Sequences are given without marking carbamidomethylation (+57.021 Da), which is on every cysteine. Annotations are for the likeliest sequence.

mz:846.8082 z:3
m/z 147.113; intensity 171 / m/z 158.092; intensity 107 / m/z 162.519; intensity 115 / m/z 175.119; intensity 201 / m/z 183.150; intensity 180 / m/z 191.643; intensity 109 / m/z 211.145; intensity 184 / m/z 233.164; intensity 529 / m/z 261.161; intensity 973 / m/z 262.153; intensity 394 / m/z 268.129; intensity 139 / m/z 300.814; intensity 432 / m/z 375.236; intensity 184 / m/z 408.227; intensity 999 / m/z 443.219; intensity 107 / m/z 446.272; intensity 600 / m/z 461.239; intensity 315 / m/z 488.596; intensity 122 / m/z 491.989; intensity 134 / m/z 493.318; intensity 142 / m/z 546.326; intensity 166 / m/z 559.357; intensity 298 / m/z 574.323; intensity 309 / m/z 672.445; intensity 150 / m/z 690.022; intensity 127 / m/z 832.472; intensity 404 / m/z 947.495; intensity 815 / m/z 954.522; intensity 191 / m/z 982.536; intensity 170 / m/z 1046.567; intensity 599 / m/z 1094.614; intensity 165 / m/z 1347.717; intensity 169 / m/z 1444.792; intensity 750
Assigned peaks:
175.119  y1+
262.153  y2+
375.236  y3+
446.272  y4+
559.357  y5+
672.445  y6+
832.472  y7+
947.495  y8+
1046.567  y9+
1347.717  y12+
1444.792  y13+
261.161  b2+
408.227  b3+
1094.614  b9+
158.092  y1-NH3+
233.164  a2+
183.150  internal IP-CO
211.145  internal IP
461.239  internal PLSY
574.323  internal PLSYL
Peptide call: LFFIPLSYLPTSLVDCLLAISR
Confidence in the match: firm, 99%
PTMs: only the fixed ones | Molecular formula: C121H192N26O31S | Calculated mass: 2537.3968 Da | Mass error: +2.4 ppm | Matched intensity: 80% | Bond coverage: 13 of 21 | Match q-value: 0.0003 | Order not shown by the fragments: L1-F2, I4-L9, T11-L13

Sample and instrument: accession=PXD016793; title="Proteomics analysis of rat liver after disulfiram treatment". Sample organism: Rattus norvegicus. Experimental condition: strain: Sprague-Dawley; material: liver; treatment: disulfiram; dose: 100 mg/kg body weight; medium: standard diet; time: 12 weeks. Proteolytic enzyme: trypsin. Instrument and fragmentation method: Q Exactive, HCD.